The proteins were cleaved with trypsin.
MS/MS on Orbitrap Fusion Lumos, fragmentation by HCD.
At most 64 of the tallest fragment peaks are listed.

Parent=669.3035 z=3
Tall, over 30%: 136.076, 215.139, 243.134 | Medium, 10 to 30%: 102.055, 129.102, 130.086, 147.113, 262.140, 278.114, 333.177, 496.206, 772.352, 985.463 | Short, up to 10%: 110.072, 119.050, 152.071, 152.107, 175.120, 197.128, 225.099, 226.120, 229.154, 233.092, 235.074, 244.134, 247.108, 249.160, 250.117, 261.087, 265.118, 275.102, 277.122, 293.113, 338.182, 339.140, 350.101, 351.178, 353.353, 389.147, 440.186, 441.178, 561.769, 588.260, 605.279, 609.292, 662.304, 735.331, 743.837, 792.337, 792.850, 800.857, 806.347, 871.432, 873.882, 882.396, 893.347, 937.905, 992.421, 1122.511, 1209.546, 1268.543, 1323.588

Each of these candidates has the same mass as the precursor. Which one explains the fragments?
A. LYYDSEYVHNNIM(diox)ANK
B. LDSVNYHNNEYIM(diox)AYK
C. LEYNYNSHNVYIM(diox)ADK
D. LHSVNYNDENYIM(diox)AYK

LEYNYNSHNVYIM(diox)ADK, candidate C. How many b and y ions match? 1 for A, 1 for B, 18 for C and 2 for D.

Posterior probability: 0.90
Marked peaks: imm E 102.055, imm H 110.072, y1-H2O 129.102, y1-NH3 130.086, imm Y 136.076, y1 147.113, a2 215.139, internal SH 225.099, internal M(diox)A 235.074, b2 243.134, internal YN-CO 250.117, y2 262.140, internal EY-CO 265.118, internal EY-H2O 275.102, internal IM(diox) 277.122, internal YN 278.114, internal EY 293.113, y3 333.177, internal NSH 339.140, internal M(diox)AD 350.101, internal HNV 351.178, internal YIM(diox) 440.186, internal YNY 441.178, y4 496.206, y9^2 561.769, y10^2 605.279, y5 609.292, y11^2 662.304, y12-NH3^2 735.331, y12^2 743.837, y6 772.352, y13-NH3^2 792.337, y13^2 800.857, y7 871.432, y14-NH3^2 873.882, y14^2 882.396, y15-H2O^2 937.905, y8 985.463, y9 1122.511, y10 1209.546, y11 1323.588